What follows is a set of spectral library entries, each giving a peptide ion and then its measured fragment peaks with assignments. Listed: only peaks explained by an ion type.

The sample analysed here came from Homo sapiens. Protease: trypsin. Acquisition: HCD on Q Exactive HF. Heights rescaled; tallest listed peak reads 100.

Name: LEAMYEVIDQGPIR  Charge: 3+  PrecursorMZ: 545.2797
136.076 42 imm. Y
175.119 31 y1
185.165 13 VI-CO internal
201.124 11 EV-CO internal
213.159 6 VI internal
215.140 19 a2
229.119 11 EV internal
243.134 24 b2
244.093 6 DQ internal
293.113 19 YE internal
314.170 28 b3
332.128 6 EAM internal
385.256 17 y3
442.277 68 y4
495.191 6 EAMY internal
553.310 28 y5-NH3
570.336 81 y5
685.363 100 y6
737.322 6 b6
798.446 44 y7
897.512 6 y8
Reliability: very strong, 99%

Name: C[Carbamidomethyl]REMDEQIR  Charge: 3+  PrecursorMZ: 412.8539
86.096 100 imm. L/I
88.039 14 imm. D
101.071 25 imm. Q
102.055 36 imm. E
104.053 30 imm. M
112.087 15 imm. R-NH3
158.092 21 y1-NH3
175.119 80 y1
288.203 35 y2
317.139 16 b2
399.234 20 y3-NH3
416.261 30 y3
418.187 25 a3
446.182 53 b3
527.292 16 y4-H2O
545.305 25 y4
577.223 15 b4
660.333 24 y5
692.245 37 b5
Reliability: very strong, 99%

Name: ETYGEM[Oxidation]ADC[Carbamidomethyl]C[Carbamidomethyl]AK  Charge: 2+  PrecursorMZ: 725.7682
102.055 7 a1
129.102 26 y1-H2O
130.086 6 y1-NH3
136.076 100 imm. Y
147.113 16 y1
201.124 8 y2-NH3
213.086 30 b2-H2O
231.097 8 b2
350.136 8 YGE internal
378.182 9 y3
538.212 25 y4
653.242 8 y5
871.317 17 y7
1057.370 21 y9
Reliability: very strong, 99%

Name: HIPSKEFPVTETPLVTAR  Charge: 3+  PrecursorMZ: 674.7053
175.120 13 y1
223.155 100 a2
251.150 56 b2
313.186 12 PSK internal
589.297 19 PSKEF internal
656.409 41 y6
757.460 18 y7
839.440 6 b7
886.492 28 y8
987.548 36 y9
1086.608 7 y10
1165.648 6 y11-H2O
1183.682 49 y11
1330.735 9 y12
1459.775 6 y13
Reliability: very strong, 99%

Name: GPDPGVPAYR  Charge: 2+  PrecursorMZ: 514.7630
72.081 53 imm. V
127.086 43 a2
136.076 26 imm. Y
155.081 62 b2
175.119 25 y1
185.092 12 PD-CO internal
213.087 22 PD internal
254.149 15 PGV internal
270.109 40 b3
380.211 17 y7²⁺
506.272 64 y4
662.359 19 y6
759.415 100 y7
Reliability: very strong, 99%